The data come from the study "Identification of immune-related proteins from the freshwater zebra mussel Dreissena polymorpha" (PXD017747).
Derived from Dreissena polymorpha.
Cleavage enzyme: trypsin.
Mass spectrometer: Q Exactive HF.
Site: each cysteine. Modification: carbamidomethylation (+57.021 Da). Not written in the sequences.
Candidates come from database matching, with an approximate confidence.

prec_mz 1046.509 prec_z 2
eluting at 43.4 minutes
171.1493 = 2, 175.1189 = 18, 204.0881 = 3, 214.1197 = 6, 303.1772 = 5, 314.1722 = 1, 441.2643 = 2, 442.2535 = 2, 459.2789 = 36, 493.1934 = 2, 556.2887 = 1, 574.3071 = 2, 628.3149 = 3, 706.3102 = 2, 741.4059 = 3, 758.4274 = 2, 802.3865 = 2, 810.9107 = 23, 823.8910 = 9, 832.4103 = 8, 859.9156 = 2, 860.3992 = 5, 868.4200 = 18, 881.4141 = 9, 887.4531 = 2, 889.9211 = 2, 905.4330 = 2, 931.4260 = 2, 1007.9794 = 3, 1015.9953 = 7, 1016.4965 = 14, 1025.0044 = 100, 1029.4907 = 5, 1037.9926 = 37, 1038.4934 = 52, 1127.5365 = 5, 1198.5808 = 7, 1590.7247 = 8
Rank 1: VVDDYNK[Carbamyl]AQEEIADQRR
Conf.: probable, 85%
Alternatives: nothing close
Modified residues: carbamylation on K7
Molecular formula: C86H138N28O33
Calculated monoisotopic mass: 2090.9981 Da
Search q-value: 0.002
Protein: FERM domain-containing protein (DPMN_055454, A0A9D4CQT9)
Protein positions: 371-387
Species: Dreissena polymorpha
Neutral mass: 2091.003 Da
Order taken from the database: V1-D3, Y5-N6, K7-Q9, I12-A13
Ions assigned: 1038.49 -> prec-NH3^2 isotope | 1037.99 -> prec-NH3^2 | 459.28 -> y3 | 175.12 -> y1 | 1016.50 -> y8 | 881.41 -> b15^2 | 823.89 -> y13-NH3^2 | 832.41 -> y13^2 | 1198.58 -> y10-NH3 | 1127.54 -> y9-NH3 | 741.41 -> y6-NH3 | 628.31 -> y5-NH3 | 889.92 -> y14^2 | 887.45 -> y7 | 442.25 -> y3-NH3 | 171.15 -> a2 | 706.31 -> b6 | 493.19 -> VDDY internal | 931.43 -> b8-NH3 | 574.31 -> y4 | 758.43 -> y6 | 556.29 -> y4-H2O | 314.17 -> b3